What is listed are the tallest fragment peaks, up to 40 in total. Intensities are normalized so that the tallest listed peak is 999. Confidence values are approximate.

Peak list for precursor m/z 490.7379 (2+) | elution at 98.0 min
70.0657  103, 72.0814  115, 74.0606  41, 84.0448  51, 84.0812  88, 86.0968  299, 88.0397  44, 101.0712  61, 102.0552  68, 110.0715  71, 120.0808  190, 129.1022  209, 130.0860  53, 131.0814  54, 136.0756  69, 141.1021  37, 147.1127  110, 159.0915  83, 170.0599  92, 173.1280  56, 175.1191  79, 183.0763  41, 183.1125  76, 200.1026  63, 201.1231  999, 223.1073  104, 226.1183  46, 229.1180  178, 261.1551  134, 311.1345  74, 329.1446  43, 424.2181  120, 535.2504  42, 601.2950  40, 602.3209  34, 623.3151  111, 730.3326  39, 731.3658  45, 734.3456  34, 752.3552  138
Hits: {"DLEAQYNK": 0.99}
Mods: none
Bonds covered: 5 of 7
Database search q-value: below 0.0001
From protein: Lamin-B2 (lmnb2, B3DFN3)
Position in protein: 131-138
Taxon: Danio rerio
Order not shown by the fragments: D1-L2, A4-Q5
Fragment assignments:
ion	m/z
immonium E-H2O	84.04
immonium K-NH3	84.08
immonium L/I	86.10
a1+	88.04
immonium Q	101.07
immonium E	102.06
y1-H2O+	129.10
y1-NH3+	130.09
immonium Y	136.08
y1+	147.11
AQ internal	200.10
a2+	201.12
b2+	229.12
y2+	261.16
EAQ-H2O internal	311.13
EAQ internal	329.14
y3+	424.22
y4-NH3+	535.25
y5+	623.32
y6-H2O+	734.35
y6+	752.36

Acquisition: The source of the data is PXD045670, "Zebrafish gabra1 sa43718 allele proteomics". Organism of origin: Danio rerio. The sample: material: whole brain homogenate. Protease used: trypsin. The experiment used Q Exactive as its mass spectrometer.